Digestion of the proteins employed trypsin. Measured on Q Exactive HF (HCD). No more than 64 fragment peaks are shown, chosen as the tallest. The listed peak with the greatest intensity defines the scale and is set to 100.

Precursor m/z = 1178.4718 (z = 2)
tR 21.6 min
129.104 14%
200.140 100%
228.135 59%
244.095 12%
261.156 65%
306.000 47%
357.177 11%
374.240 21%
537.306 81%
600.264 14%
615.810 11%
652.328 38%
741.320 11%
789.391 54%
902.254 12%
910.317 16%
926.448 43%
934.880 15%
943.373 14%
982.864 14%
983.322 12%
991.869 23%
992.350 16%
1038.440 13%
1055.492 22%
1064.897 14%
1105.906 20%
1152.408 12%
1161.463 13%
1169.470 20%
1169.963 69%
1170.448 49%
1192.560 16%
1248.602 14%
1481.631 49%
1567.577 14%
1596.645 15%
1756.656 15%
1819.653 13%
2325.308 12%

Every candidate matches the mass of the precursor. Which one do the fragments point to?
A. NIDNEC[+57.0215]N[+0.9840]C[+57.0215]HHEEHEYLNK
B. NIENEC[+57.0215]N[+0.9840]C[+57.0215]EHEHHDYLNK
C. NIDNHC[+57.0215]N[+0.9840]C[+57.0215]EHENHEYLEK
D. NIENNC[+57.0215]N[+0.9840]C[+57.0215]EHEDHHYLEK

Final answer: B, NIENEC[+57.0215]N[+0.9840]C[+57.0215]EHEHHDYLNK. A count of matched b and y ions gives 8 for A, 21 for B, 2 for C and 4 for D.

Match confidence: 99%
Identified fragments: 261.156 [y2], 374.240 [y3], 537.306 [y4], 652.328 [y5], 789.391 [y6], 926.448 [y7], 1055.492 [y8], 1192.560 [y9], 1481.631 [y11], 741.320 [y11 2+], 1596.645 [y12], 1756.656 [y13], 943.373 [y14 2+], 1064.897 [y16 2+], 228.135 [b2], 357.177 [b3], 600.264 [b5], 1567.577 [b12], 1819.653 [b14], 910.317 [b14 2+], 991.869 [b15 2+], 129.104 [y1-H2O], 982.864 [b15-H2O 2+], 200.140 [a2], 1169.470 [parent-H2O 2+], 1169.963 [parent-NH3 2+], 244.095 [internal EN]